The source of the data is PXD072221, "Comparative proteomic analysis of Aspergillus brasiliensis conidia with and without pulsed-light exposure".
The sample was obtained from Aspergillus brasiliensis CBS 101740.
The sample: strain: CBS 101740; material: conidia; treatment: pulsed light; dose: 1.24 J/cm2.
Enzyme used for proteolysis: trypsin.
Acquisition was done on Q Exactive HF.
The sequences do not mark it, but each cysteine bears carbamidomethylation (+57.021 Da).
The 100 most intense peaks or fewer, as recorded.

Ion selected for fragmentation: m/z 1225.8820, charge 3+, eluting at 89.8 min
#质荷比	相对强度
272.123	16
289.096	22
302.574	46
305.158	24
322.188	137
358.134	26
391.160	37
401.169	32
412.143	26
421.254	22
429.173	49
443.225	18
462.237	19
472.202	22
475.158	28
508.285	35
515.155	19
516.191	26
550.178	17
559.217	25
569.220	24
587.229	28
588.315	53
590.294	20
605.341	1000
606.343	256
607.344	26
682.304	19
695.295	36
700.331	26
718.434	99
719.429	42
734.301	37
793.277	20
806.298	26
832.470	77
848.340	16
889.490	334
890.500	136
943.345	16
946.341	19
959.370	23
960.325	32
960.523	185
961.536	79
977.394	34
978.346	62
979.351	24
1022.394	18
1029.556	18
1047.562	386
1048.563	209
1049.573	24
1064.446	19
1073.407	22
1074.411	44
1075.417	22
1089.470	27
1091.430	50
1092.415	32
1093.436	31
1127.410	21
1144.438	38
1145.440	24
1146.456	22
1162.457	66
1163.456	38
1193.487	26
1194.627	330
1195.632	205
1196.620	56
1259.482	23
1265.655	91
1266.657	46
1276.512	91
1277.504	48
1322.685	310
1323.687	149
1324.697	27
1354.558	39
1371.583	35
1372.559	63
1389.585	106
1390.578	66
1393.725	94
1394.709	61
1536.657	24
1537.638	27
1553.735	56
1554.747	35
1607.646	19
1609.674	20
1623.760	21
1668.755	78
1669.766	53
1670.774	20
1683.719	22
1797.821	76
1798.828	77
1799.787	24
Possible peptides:
  NADGAFDDGDLANIFADGVEDCAGAFSAGNIPSVFR [near certain, 99%]
Modifications: only the fixed ones
Formula: C158H231N43O57S
Precursor mass error: +0.6 ppm
Bond coverage: 25 of 35
Protein: linoleate 8R-lipoxygenase (ASPBRDRAFT_127895, A0A1L9UH05)
Protein's organism: Aspergillus brasiliensis
Observed mass: 3674.624 Da
Stretches of unproven order: N1-G4, F6-D8, G9-D10, A16-V19, F35-R36
Interpreted peaks:
ion	m/z
y2	322.188
y3	421.254
y4	508.285
y5	605.341
y6	718.434
y7	832.470
y8	889.490
y9	960.523
y10	1047.562
y11	1194.627
y12	1265.655
y13	1322.685
y14	1393.725
y15	1553.735
y16	1668.755
y17	1797.821
b4	358.134
b5	429.173
b8	806.298
b10	978.346
b11	1091.430
b12	1162.457
b13	1276.512
b14	1389.585
b15	1536.657
y2-NH3	305.158
y5-NH3	588.315
y10-H2O	1029.556
b5-NH3	412.143
b6-NH3	559.217
b10-H2O	960.325
b11-H2O	1073.407
b11-NH3	1074.411
b12-H2O	1144.438
b13-NH3	1259.482
b14-H2O	1371.583
b14-NH3	1372.559
internal DGV	272.123
internal CAG	289.096
internal DGAF	391.160
internal DGDL	401.169
y5 M+1	606.343
y5 M+2	607.344
y8 M+1	890.500
b10 M+1	979.351
y10 M+1	1048.563
y10 M+2	1049.573
b11-NH3 M+1	1075.417
b12-H2O M+1	1145.440
b12 M+1	1163.456
y11 M+1	1195.632
y12 M+1	1266.657
b13 M+1	1277.504
y13 M+1	1323.687
y13 M+2	1324.697
b14 M+1	1390.578
y15 M+1	1554.747
y16 M+1	1669.766
y16 M+2	1670.774
y17 M+1	1798.828